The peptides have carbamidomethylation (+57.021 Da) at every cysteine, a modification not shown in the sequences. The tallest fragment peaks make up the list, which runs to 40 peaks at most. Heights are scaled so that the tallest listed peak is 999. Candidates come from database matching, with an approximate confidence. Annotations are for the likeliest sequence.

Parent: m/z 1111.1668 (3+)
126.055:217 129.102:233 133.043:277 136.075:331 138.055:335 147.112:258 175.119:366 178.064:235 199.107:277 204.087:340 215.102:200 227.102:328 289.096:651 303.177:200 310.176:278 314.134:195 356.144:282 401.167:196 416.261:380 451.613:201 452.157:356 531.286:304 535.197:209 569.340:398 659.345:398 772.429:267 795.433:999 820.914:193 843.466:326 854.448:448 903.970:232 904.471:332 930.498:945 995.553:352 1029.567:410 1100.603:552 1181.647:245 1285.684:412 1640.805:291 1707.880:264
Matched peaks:
| m/z | ion |
|---|---|
| 133.043 | a1 |
| 136.075 | Y immonium |
| 175.119 | y1 |
| 199.107 | int PE-CO |
| 227.102 | int PE |
| 289.096 | b2 |
| 303.177 | y2 |
| 314.134 | int PSE |
| 356.144 | int PEE |
| 401.167 | int SPSE |
| 416.261 | y3 |
| 452.157 | b3 |
| 531.286 | y4 |
| 535.197 | b4-H2O |
| 659.345 | y5 |
| 772.429 | y6 |
| 820.914 | y15^2+ |
| 843.466 | y7 |
| 930.498 | y8 |
| 1029.567 | y9 |
| 1100.603 | y10 |
| 1285.684 | y12 |
Assignment: CQYTFSVASPSESSCPEEGQAVSAIQDLQR
Conf.: very likely
Other candidates: n/a
Molecular formula: C138H215N39O53S2
Calculated monoisotopic mass: 3330.4769 Da
Precursor mass error: +0.5 ppm
Backbone bonds with an ion: 14 of 29
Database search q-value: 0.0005
Taxon: Equus caballus

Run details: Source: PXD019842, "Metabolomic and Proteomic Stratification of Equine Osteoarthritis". The biological source of the sample is Equus caballus. Sample details: material: synovial fluid; extract: ProteoMiner depleted. Digestion of the proteins employed trypsin. The instrument used was Q Exactive.